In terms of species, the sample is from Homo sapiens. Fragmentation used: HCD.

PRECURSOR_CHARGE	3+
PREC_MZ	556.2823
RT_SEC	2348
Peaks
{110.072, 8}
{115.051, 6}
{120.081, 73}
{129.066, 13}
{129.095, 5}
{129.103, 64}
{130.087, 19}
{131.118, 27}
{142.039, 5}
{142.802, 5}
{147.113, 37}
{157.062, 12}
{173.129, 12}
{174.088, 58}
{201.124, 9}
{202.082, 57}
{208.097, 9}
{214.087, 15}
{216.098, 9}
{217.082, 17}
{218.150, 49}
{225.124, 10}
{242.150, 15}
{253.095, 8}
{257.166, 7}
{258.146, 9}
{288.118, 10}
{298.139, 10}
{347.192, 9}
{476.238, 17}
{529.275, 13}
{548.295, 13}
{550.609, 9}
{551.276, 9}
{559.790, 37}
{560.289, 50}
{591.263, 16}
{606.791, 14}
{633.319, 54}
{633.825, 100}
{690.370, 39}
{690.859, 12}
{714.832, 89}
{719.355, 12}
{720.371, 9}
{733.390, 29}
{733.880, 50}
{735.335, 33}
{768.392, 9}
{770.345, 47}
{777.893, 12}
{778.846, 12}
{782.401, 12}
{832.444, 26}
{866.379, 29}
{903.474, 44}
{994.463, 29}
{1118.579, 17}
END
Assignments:
  120.081 F immonium
  129.103 y1-H2O
  130.087 y1-NH3
  147.113 y1
  174.088 a2
  201.124 y2-NH3
  202.082 b2
  216.098 int(SQ)
  218.150 y2
  347.192 y3
  476.238 y4
  550.609 parent-NH3+++
  551.276 y10-NH3++
  559.790 y10++
  560.289 y10++ M+1
  591.263 y5
  633.319 y11++
  719.355 y6
  733.390 y13++
  768.392 y14-NH3++
  832.444 y7
  903.474 y8
  1118.579 y10
ID: NSSLFSQALKDEEAK, probability 99%
Modified residues: none | Error: +2.5 ppm | Bond coverage: 11 of 14 | Species: Homo sapiens | Neutral mass: 1665.825 Da | Stretches of unproven order: N1-S2, S3-L4, S6-Q7